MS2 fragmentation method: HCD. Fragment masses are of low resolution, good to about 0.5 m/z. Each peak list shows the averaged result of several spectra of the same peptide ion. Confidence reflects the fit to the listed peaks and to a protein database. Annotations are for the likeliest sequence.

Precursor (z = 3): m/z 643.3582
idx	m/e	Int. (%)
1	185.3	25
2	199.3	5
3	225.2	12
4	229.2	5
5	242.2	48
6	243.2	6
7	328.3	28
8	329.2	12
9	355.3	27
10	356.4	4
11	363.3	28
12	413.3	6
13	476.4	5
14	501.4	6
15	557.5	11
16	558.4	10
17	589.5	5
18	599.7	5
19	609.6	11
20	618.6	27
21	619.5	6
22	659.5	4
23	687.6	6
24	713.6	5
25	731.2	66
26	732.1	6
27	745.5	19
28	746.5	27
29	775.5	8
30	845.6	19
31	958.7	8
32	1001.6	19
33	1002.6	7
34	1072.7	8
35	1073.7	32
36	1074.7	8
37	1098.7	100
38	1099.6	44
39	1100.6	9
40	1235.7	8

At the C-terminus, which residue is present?
That is arginine (R).

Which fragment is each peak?
775.5 y7, 1001.6 y9 +PE, 1098.7 y10 +P, 1235.7 y11 +H, 618.6 y11++, 731.2 y13++ +PQ, 242.2 b2 +IQ, 355.3 b3 +L, 609.6 y11-H2O++, 225.2 b2-NH3, 356.4 b3 M+1, 1002.6 y9 M+1, 1099.6 y10 M+1

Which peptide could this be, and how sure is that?
- IQLIPQHPPEGVTLTER | 99%

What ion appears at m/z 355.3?
Peak m/z 355.3 -> b3: the first 3 residues (IQL), charge 1+.

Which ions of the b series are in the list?
b2 and b3.